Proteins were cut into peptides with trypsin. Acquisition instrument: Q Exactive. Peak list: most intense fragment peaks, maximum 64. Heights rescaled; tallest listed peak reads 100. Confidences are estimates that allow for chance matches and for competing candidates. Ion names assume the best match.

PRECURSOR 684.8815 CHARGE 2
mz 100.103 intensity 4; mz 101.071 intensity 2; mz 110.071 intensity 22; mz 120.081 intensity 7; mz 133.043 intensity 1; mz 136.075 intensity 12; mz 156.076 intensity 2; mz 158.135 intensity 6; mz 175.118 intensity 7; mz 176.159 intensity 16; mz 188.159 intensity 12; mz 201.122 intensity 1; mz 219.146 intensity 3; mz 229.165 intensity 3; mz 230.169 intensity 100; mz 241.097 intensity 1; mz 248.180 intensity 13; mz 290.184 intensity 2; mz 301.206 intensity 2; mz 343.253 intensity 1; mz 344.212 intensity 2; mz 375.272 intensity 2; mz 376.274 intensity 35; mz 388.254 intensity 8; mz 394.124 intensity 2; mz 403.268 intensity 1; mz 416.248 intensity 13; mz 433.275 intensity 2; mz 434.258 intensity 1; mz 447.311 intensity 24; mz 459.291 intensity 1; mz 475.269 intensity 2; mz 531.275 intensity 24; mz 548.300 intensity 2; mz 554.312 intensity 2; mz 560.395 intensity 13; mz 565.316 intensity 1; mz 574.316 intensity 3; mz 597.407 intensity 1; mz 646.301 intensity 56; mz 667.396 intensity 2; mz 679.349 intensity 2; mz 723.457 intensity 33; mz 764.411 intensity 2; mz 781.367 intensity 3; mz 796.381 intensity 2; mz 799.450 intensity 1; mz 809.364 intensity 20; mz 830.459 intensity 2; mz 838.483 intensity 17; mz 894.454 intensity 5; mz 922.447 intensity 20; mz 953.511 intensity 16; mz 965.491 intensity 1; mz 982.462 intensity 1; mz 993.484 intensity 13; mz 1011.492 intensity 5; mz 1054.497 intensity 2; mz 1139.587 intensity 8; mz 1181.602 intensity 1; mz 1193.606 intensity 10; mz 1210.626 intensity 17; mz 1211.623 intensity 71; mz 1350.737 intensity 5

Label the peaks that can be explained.
376.274 (y1) | 447.311 (y2) | 560.395 (y3) | 723.457 (y4) | 838.483 (y5) | 953.511 (y6) | 416.248 (b1) | 531.275 (b2) | 646.301 (b3) | 809.364 (b4) | 922.447 (b5) | 993.484 (b6) | 388.254 (a1) | 781.367 (a4) | 894.454 (a5) | 965.491 (a6) | 394.124 (internal DDY) | 136.075 (imm Y) | 230.169 (cleaved tag)

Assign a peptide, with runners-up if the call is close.
(+229.16)-WDDYLAK(+229.16) (0.99)

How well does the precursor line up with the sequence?
-0.5 ppm, based on a calculated m/z of 684.8818.